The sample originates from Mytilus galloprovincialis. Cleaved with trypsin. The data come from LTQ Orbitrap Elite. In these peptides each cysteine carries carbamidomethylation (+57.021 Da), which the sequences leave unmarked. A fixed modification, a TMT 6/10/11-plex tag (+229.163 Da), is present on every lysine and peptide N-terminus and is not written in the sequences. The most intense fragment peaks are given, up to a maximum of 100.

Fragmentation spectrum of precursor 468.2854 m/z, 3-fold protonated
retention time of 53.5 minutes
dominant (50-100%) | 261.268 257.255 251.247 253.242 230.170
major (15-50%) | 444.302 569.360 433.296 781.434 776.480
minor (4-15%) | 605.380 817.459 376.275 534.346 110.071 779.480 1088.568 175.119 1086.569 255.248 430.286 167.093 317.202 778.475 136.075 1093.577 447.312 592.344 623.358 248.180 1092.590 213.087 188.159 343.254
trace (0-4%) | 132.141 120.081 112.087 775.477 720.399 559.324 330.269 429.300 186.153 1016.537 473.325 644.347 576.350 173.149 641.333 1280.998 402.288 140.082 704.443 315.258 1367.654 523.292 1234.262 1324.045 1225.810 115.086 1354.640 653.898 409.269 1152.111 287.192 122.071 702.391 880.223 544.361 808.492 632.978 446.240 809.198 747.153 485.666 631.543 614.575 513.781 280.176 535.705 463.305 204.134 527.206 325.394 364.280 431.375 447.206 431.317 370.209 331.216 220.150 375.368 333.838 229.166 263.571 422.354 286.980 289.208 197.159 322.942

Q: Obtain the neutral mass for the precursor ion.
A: (m/z − 1.00728) × 3 = 1401.834 Da.

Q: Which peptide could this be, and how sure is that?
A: SIRPDATGK
Probability correct: 0.99

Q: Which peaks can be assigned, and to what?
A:
112.087	R-NH3 immonium
230.170	whole tag
289.208	a1
317.202	b1
376.275	y1
402.288	a2
430.286	b2
433.296	y2
534.346	y3
569.360	b3-NH3
605.380	y4
702.391	y5-H2O
781.434	b5-NH3
817.459	y6